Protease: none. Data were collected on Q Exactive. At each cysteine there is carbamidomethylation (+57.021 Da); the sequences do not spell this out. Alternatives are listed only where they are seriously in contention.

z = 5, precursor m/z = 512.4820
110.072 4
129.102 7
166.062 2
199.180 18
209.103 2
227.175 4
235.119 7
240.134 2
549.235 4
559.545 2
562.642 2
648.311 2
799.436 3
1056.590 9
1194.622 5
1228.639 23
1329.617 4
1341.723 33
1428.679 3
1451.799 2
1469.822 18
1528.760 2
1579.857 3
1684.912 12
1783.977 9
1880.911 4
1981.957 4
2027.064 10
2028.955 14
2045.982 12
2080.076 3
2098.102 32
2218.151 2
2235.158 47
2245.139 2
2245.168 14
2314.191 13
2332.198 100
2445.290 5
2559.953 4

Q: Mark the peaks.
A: 1056.590 is y8, 1228.639 is y10 +GD, 1341.723 is y11 +I, 1469.822 is y12 +K, 799.436 is y13++ +Q, 1684.912 is y14 +S, 1783.977 is y15 +V, 2027.064 is y17 +NE, 2098.102 is y18 +A, 2235.158 is y19 +H, 2332.198 is y20 +P, 2445.290 is y21 +L, 227.175 is b2 +LL, 1451.799 is y12-H2O, 1579.857 is y13-H2O, 2080.076 is y18-H2O, 2314.191 is y20-H2O, 199.180 is a2, 209.103 is internal HA, 235.119 is internal PH, 648.311 is internal PHANEV, 110.072 is imm. H

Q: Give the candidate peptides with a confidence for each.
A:
1. LLPHANEVSQKIGDNLRELQQR: 0.99

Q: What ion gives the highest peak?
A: m/z 2332.198 corresponds to y20, i.e. the last 20 residues (PHANEVSQKIGDNLRELQQR), charge 1+.

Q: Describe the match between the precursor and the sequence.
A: With a calculated m/z of 512.4818, the error comes to +0.4 ppm.

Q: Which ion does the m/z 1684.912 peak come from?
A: m/z: 1684.912 | Ion: y14 | Description: the last 14 residues (SQKIGDNLRELQQR), charge 1+